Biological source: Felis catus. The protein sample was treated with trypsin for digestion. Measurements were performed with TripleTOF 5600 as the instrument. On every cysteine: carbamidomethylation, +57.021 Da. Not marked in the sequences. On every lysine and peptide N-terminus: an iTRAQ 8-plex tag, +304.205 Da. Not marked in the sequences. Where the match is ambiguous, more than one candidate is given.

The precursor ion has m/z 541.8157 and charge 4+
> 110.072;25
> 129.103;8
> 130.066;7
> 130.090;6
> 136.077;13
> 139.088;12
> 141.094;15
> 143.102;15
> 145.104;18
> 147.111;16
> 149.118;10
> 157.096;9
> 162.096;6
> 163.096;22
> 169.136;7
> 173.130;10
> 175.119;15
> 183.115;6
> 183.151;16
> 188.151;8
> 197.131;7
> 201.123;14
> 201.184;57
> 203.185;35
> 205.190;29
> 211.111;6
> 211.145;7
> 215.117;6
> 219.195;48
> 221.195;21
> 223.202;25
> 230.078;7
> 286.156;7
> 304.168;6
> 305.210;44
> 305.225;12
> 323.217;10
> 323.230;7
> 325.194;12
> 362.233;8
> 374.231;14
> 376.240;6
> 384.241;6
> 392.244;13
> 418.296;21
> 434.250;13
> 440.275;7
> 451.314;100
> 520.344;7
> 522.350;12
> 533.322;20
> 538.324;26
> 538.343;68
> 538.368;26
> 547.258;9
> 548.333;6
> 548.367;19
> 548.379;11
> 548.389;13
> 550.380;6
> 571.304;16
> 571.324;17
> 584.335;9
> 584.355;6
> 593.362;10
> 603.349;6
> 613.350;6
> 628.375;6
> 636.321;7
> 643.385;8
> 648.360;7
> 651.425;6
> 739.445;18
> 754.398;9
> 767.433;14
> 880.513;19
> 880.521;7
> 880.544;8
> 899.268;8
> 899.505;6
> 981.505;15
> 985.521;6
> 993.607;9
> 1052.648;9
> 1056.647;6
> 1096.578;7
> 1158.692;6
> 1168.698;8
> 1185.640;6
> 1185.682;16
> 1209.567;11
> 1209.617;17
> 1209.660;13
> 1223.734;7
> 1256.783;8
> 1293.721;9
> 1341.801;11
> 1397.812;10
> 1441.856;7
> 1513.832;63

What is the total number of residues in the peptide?
The peptide has 15 residues.

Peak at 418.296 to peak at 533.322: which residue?
Difference 115.026, in line with aspartate (D) (residue mass 115.027).

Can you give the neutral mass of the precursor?
Result 2163.234 Da; calc: (m/z − 1.00728) × 4.

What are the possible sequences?
LDNIRPATVGGDLSK - 99%

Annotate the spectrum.
y1 = 451.314; y2 = 538.343; b12 = 1513.832; tag ion = 305.210; b1 = 418.296; b2 = 533.322; y6 = 880.513; b8 = 1185.682; b10 = 1341.801; b8-H2O^2 = 584.335; internal GGD = 230.078; y2-H2O = 520.344; y3 = 651.425

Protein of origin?
Nidogen 2 (NID2, A0ABI7WFQ2), residues 343 to 357.